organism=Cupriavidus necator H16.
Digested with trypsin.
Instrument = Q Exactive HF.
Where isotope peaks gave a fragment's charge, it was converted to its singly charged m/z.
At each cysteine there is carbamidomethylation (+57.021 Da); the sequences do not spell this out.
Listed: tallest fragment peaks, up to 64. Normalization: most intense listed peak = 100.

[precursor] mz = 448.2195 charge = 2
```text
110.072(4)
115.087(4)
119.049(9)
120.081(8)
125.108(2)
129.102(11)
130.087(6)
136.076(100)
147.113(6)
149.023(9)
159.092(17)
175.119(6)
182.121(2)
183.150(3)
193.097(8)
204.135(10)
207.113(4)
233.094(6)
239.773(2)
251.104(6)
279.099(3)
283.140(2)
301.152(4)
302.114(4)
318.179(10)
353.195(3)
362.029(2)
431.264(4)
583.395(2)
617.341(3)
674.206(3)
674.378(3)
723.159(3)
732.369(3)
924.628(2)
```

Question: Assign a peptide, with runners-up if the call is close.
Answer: YDWLNGK - 99%

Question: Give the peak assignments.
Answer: 147.113 y1+ +K, 204.135 y2+ +G, 318.179 y3+ +N, 431.264 y4+ +L, 617.341 y5+ +W, 732.369 y6+ +D, 279.099 b2+ +YD, 129.102 y1-H2O+, 130.087 y1-NH3+, 301.152 y3-NH3+, 251.104 a2+, 302.114 internal DW, 136.076 imm Y, 159.092 imm W

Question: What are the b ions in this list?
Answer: b2.

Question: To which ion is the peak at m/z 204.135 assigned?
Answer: m/z 204.135 is due to y2+, that is, the last 2 residues (GK), charge 1+.